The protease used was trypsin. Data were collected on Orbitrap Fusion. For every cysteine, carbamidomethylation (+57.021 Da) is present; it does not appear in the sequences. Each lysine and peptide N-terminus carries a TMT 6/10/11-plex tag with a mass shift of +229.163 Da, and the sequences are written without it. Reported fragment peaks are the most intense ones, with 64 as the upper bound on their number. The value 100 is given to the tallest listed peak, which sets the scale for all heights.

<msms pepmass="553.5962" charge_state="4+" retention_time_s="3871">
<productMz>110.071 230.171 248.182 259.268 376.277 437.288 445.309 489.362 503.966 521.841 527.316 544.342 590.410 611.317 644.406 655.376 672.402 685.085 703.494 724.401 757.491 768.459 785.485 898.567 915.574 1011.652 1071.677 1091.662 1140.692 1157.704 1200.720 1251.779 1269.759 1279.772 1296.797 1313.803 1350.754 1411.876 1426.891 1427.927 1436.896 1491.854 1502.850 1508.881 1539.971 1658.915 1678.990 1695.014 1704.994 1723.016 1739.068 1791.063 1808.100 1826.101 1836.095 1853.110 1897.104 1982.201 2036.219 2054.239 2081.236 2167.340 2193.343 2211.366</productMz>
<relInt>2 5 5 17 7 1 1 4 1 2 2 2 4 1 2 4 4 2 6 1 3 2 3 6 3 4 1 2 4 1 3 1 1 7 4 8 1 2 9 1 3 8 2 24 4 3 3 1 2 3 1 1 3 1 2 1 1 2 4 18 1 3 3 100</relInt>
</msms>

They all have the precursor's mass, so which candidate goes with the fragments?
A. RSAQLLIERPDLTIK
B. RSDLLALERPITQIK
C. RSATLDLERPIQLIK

A; RSAQLLIERPDLTIK. b and y ions that find a matching peak: 22 for A, 6 for B and 7 for C.

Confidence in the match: confident
Assigned peaks:
230.17 tag ion
376.28 y1
445.31 a2
489.36 y2
527.32 b3-NH3
544.34 b3
590.41 y3
644.41 a4
655.38 b4-NH3
672.40 b4
703.49 y4
757.49 a5
768.46 b5-NH3
785.49 b5
898.57 b6
915.57 y6
1011.65 b7
1071.68 y7
1140.69 b8
1200.72 y8
1279.77 b9-NH3
1296.80 b9
1313.80 y9
1426.89 y10
1491.85 b11-NH3
1508.88 b11
1539.97 y11
1695.01 a13
1704.99 b13-H2O
1723.02 b13
1739.07 y13
1808.10 y14-H2O
1826.10 y14
1836.10 b14
2211.37 parent